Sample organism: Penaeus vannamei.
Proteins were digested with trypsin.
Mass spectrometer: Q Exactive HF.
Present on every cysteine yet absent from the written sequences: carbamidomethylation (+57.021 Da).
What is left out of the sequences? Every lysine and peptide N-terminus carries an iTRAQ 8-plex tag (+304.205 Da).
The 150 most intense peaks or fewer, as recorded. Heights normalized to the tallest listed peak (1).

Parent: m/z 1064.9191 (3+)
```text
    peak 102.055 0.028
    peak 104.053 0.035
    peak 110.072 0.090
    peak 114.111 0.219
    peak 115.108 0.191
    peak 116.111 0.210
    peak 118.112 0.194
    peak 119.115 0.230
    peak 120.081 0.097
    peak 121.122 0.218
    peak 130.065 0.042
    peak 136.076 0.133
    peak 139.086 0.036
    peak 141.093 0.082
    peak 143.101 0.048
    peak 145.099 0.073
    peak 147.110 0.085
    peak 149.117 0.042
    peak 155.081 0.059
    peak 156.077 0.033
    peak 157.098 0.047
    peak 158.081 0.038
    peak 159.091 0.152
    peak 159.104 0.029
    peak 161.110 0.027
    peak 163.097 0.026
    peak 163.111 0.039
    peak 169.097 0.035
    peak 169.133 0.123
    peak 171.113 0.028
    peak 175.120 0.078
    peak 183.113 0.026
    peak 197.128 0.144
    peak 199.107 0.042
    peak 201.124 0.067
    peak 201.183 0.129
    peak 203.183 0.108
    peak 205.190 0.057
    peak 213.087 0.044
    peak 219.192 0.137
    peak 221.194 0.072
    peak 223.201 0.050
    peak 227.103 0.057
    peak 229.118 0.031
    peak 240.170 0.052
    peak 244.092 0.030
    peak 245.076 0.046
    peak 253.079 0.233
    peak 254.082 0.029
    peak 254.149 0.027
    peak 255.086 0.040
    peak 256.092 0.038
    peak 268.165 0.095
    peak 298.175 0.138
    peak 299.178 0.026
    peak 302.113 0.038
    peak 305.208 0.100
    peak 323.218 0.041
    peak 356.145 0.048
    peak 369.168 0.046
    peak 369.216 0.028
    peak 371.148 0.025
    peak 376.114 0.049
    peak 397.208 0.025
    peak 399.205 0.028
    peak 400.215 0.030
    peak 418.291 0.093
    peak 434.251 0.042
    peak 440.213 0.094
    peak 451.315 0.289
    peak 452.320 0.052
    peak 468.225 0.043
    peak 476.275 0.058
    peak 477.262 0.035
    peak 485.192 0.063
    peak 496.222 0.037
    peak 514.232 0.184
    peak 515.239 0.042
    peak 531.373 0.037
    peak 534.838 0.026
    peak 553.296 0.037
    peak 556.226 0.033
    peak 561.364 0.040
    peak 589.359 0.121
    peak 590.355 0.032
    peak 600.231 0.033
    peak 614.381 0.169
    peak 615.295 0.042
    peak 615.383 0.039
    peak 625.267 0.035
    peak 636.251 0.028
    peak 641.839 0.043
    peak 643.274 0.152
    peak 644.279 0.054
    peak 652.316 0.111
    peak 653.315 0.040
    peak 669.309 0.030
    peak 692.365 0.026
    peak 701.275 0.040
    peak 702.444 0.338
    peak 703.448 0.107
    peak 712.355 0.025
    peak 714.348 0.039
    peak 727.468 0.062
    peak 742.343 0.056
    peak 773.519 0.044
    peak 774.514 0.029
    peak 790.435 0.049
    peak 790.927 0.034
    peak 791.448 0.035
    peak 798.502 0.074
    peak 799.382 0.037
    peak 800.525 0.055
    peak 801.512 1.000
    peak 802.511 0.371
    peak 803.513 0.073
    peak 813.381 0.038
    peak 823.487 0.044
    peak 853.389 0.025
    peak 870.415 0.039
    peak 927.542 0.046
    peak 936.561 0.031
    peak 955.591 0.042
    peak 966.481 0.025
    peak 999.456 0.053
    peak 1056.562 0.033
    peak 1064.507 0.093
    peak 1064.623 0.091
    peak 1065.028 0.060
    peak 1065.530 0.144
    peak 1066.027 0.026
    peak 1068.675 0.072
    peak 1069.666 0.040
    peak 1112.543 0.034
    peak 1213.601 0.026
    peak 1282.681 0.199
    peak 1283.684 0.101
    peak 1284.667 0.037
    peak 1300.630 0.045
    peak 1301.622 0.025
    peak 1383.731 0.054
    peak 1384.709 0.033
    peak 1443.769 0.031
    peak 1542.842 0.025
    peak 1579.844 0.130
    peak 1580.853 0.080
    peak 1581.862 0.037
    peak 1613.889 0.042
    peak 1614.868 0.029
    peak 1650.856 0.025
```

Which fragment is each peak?
451.315 y1 +K
614.381 y2 +Y
727.468 y3 +L
798.502 y4 +A
927.542 y5 +E
1282.681 y8 +PEE
641.839 y8^2
1383.731 y9 +T
692.365 y9^2
1579.844 y11 +PV
790.435 y11^2
1650.856 y12 +A
476.275 b2 +GN
589.359 b3 +I
702.444 b4 +L
801.512 b5 +V
955.591 b7 +PG
1068.675 b8 +I
1443.769 b11 +MN(+0.98)E
1542.842 b12 +V
1613.889 b13 +A
561.364 a3
773.519 a5
254.149 int(VPG)
268.165 int(PGI)
298.175 int(PVT)
356.145 int(PEE)
376.114 int(MN(+0.98)E)
397.208 int(EVAP)
399.205 int(PGIM)
514.232 int(PGIMN(+0.98))
556.226 int(PEEEA)
643.274 int(PGIMN(+0.98)E)
653.315 int(PVTPEE)
669.309 int(PEEEAL)
102.055 imm E
104.053 imm M
136.076 imm Y
114.111 tag reporter
115.108 tag reporter
116.111 tag reporter
118.112 tag reporter
119.115 tag reporter
121.122 tag reporter
299.178 int(PVT) iso1
452.320 y1 iso1
515.239 int(PGIMN(+0.98)) iso1
615.383 y2 iso1
644.279 int(PGIMN(+0.98)E) iso1
703.448 b4 iso1
802.511 b5 iso1
803.513 b5 iso2
1283.684 y8 iso1
1580.853 y11 iso1
1581.862 y11 iso2

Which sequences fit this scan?
  GNILVPGIMN(+0.98)EVAPVTPEEEALYK (85%)
  GNILVPGIMNEVAPVTPEEEALYK with an M+1 precursor (10%)
The 1 Da shift has two readings: isotope or deamidation.

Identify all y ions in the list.
y1, y2, y3, y4, y5, y8, y9, y11 and y12.

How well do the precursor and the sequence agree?
Theory gives m/z 1064.9156; the error is then +3.3 ppm.

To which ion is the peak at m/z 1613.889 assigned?
At m/z 1613.889 the ion is b13, which denotes the first 13 residues (GNILVPGIMNEVA), charge 1+.

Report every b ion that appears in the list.
b2, b3, b4, b5, b7, b8, b11, b12 and b13.